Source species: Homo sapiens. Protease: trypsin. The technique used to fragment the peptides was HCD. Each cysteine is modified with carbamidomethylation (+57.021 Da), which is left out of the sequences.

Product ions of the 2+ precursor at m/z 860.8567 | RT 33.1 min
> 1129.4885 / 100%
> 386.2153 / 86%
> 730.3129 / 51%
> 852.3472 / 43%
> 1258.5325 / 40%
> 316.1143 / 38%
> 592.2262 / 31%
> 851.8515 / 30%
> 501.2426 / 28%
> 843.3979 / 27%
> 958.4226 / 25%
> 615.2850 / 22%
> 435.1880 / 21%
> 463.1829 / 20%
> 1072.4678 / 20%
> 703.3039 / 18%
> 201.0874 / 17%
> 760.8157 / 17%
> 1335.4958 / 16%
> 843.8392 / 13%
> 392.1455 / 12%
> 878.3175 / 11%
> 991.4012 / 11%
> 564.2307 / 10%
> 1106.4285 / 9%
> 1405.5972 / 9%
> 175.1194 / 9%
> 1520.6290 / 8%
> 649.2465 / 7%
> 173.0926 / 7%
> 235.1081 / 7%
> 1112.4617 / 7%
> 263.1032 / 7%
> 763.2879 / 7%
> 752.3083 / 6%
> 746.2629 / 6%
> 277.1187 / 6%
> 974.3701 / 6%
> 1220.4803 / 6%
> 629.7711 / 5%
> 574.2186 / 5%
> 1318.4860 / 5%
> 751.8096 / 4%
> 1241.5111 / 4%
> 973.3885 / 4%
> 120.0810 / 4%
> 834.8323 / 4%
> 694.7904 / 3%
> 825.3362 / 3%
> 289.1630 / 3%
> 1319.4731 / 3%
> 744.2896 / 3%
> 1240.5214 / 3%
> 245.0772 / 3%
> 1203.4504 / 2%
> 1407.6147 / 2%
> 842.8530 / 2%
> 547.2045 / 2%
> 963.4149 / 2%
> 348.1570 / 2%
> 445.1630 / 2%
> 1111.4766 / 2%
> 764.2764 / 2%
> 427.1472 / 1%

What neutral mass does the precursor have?
It is 1719.699 Da, since (m/z − 1.00728) × 2 gives that value.

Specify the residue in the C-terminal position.
Arginine [R].

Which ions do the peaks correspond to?
y(1) +R = 175.1194 | y(2) +N = 289.1630 | y(3) +P = 386.2153 | y(4) +D = 501.2426 | y(5) +N = 615.2850 | y(6) +D = 730.3129 | y(7) +L = 843.3979 | y(8) +D = 958.4226 | y(9) +N = 1072.4678 | y(10) +G = 1129.4885 | y(11) +Q[Deamidated] = 1258.5325 | y(11)^2 = 629.7711 | y(12) +F = 1405.5972 | y(12)^2 = 703.3039 | y(13) +D = 1520.6290 | y(13)^2 = 760.8157 | y(14)^2 +E = 825.3362 | b(2) +AE = 201.0874 | b(3) +D = 316.1143 | b(4) +F = 463.1829 | b(5) +Q[Deamidated] = 592.2262 | b(6) +G = 649.2465 | b(7) +N = 763.2879 | b(8) +D = 878.3175 | b(9) +L = 991.4012 | b(10) +D = 1106.4285 | b(11) +N = 1220.4803 | b(12) +D = 1335.4958 | y(10)-18 = 1111.4766 | y(10)-17 = 1112.4617 | y(11)-18 = 1240.5214 | y(11)-17 = 1241.5111 | y(12)-17^2 = 694.7904 | y(13)-18^2 = 751.8096 | y(13)-17^2 = 752.3083 | b(5)-18 = 574.2186 | b(7)-17 = 746.2629 | b(9)-18 = 973.3885 | b(9)-17 = 974.3701 | b(11)-17 = 1203.4504 | a(2) = 173.0926 | a(4) = 435.1880 | a(5) = 564.2307 | p-18^2 = 851.8515 | p-17^2 = 852.3472 | int(DF-28) = 235.1081 | int(ED) = 245.0772 | int(DF) = 263.1032 | int(FQ[Deamidated]) = 277.1187 | int(EDF) = 392.1455 | immonium F = 120.0810

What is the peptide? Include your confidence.
- AEDFQ[Deamidated]GNDLDNDPNR - 0.99

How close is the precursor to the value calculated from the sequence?
From the calculated m/z, 860.8559, an error of +0.9 ppm follows.

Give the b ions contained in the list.
b2, b3, b4, b5, b6, b7, b8, b9, b10, b11 and b12.

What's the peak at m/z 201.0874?
The signal at m/z 201.0874 is annotated b(2): the first 2 residues (AE), charge 1+.

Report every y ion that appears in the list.
y1, y2, y3, y4, y5, y6, y7, y8, y9, y10, y11, y12, y13 and y14.